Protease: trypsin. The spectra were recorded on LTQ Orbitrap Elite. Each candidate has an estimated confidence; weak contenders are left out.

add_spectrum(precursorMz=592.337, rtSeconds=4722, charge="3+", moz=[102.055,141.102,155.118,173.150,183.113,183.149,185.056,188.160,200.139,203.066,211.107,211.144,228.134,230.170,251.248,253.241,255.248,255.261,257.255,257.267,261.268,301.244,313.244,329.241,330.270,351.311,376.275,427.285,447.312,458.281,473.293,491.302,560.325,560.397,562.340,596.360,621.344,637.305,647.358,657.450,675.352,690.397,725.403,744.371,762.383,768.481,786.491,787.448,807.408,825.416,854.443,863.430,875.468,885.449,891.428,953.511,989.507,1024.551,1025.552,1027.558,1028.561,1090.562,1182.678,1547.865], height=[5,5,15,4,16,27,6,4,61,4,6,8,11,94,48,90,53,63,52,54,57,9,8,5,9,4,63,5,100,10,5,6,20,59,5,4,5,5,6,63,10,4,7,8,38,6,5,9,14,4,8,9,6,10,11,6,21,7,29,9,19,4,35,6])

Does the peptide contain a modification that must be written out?
Yes, as follows: a TMT 6/10/11-plex tag on K4 and a TMT 6/10/11-plex tag on K12.

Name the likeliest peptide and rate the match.
NLSK[TMT6plex]DSDEPLAK[TMT6plex]
Assignment confidence: 0.99
Alternative assignments: n/a

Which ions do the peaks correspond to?
376.275 [y1], 447.312 [y2], 560.397 [y3], 657.450 [y4], 786.491 [y5], 1547.865 [y10], 228.134 [b2], 787.448 [b5], 989.507 [b7], 768.481 [y5-H2O], 211.107 [b2-NH3], 200.139 [a2], 560.325 [internal SK[TMT6plex]D], 647.358 [internal SK[TMT6plex]DS], 675.352 [internal K[TMT6plex]DSD], 102.055 [imm(E)], 230.170 [whole tag]

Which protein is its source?
Heat shock protein 90kDa beta (MGAL_10B072105, A0A8B6BR27), residues 371 to 382; it is shared, with other genes numbering 1.